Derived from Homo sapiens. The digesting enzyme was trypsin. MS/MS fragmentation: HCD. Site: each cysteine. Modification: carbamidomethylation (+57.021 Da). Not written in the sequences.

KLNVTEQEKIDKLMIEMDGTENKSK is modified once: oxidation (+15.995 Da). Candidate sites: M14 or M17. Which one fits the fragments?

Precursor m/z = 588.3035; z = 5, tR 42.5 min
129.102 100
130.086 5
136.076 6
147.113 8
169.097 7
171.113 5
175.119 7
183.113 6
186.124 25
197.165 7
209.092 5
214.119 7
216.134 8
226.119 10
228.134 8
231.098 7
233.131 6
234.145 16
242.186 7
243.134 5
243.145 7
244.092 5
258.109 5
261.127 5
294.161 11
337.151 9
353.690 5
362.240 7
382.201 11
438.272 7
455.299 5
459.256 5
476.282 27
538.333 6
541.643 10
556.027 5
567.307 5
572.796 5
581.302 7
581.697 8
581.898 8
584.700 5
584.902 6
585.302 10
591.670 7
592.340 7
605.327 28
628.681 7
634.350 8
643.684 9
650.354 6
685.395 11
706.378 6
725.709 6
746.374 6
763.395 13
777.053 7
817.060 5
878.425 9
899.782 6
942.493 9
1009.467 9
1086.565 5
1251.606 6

Answer: M14 (KLNVTEQEKIDKLM[Oxidation]IEMDGTENKSK). Evidence: b16^3+ at 643.684, y9 at 1009.467 and y11 at 1251.606. Fits M14. Does not fit M17.

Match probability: 95%
Fragment ions:
129.102	y1-H2O
130.086	y1-NH3
147.113	y1
186.124	int NV-CO
214.119	int NV
216.134	y2-H2O
228.134	int LN
231.098	int TE
233.131	int LM[Oxidation]-CO
234.145	y2
242.186	b2
243.134	int IE
243.145	int NK
244.092	int EN
258.109	int EQ
261.127	int LM[Oxidation]
294.161	y5-H2O^2+
353.690	y6^2+
362.240	y3
382.201	y7^2+
438.272	b4-NH3
455.299	b4
459.256	y4-NH3
476.282	y4
538.333	b5-H2O
584.700	precursor-H2O^5+
584.902	precursor-NH3^5+
592.340	b10^2+
605.327	y5
643.684	b16^3+
685.395	b6
706.378	y6
725.709	b18^3+
746.374	y7-NH3
763.395	y7
878.425	y8
942.493	b8
1009.467	y9
1251.606	y11